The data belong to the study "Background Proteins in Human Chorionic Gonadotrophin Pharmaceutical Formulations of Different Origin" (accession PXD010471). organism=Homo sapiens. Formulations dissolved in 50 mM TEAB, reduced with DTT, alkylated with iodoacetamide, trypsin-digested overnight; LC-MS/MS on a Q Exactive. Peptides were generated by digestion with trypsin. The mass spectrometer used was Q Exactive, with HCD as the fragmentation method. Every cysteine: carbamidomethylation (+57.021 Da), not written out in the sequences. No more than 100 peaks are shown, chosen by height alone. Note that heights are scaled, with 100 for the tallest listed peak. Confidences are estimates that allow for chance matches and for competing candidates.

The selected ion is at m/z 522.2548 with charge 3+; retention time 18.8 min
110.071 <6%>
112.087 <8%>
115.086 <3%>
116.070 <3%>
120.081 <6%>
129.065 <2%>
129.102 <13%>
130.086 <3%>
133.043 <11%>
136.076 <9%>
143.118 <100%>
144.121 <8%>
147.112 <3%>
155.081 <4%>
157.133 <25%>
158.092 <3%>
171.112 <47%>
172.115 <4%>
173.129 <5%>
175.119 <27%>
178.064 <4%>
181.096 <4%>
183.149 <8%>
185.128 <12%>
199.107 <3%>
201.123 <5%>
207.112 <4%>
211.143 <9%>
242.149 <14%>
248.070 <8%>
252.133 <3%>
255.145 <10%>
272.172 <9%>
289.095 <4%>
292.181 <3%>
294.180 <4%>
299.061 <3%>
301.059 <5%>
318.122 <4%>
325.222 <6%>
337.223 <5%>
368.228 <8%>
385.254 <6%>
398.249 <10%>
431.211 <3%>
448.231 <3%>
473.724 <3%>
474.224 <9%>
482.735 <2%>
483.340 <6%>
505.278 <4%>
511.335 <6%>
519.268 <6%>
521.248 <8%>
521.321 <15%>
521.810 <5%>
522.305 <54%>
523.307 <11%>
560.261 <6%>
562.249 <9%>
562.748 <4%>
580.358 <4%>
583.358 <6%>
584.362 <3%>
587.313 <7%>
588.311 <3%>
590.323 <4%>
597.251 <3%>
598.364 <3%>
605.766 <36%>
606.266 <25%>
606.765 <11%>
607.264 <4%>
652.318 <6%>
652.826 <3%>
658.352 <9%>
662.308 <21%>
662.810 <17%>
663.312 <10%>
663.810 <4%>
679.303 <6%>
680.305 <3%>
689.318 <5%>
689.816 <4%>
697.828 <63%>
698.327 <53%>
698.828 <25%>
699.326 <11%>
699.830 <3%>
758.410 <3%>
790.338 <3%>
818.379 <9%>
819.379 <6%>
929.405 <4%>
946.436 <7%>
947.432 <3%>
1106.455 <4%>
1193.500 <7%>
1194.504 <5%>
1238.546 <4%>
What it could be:
  AVALSCQCALCRR: confident
Mods: only the fixed ones; Molecular formula: C61H109N23O19S3; Calculated monoisotopic mass: 1563.7432 Da; Precursor error: -0.4 ppm; Share of listed intensity explained: 66%; Bond coverage: 5 of 12; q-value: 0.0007; Measured neutral mass: 1563.743 Da; Specificity: one end was not made by the enzyme; Order not shown by the fragments: A1-V2, C6-R12
Fragment annotation:
- y1, 175.119
- y8(2+), 562.249
- y9(2+), 605.766
- y10(2+), 662.308
- y11(2+), 697.828
- b2, 171.112
- b3, 242.149
- y1-NH3, 158.092
- y3-NH3, 474.224
- y4-NH3, 587.313
- y5-NH3, 658.352
- y6-NH3, 818.379
- y7-NH3, 946.436
- y7-NH3(2+), 473.724
- y8-NH3, 1106.455
- y9-NH3, 1193.500
- y9-NH3(2+), 597.251
- y11-NH3(2+), 689.318
- b4-H2O, 337.223
- a2, 143.118
- AL-CO internal, 157.133
- LS-CO internal, 173.129
- AL internal, 185.128
- LS internal, 201.123
- SC internal, 248.070
- CQ internal, 289.095
- immonium R-NH3, 112.087
- immonium C(cam), 133.043
- a2+i, 144.121
- b2+i, 172.115
- y8(2+)+i, 562.748
- y4-NH3+i, 588.311
- y9(2+)+i, 606.266
- y9(2+)+2i, 606.765
- y9(2+)+3i, 607.264
- y10(2+)+i, 662.810
- y10(2+)+2i, 663.312
- y10(2+)+3i, 663.810
- y11-NH3(2+)+i, 689.816
- y11(2+)+i, 698.327
- y11(2+)+2i, 698.828
- y11(2+)+3i, 699.326
- y6-NH3+i, 819.379
- y7-NH3+i, 947.432
- y9-NH3+i, 1194.504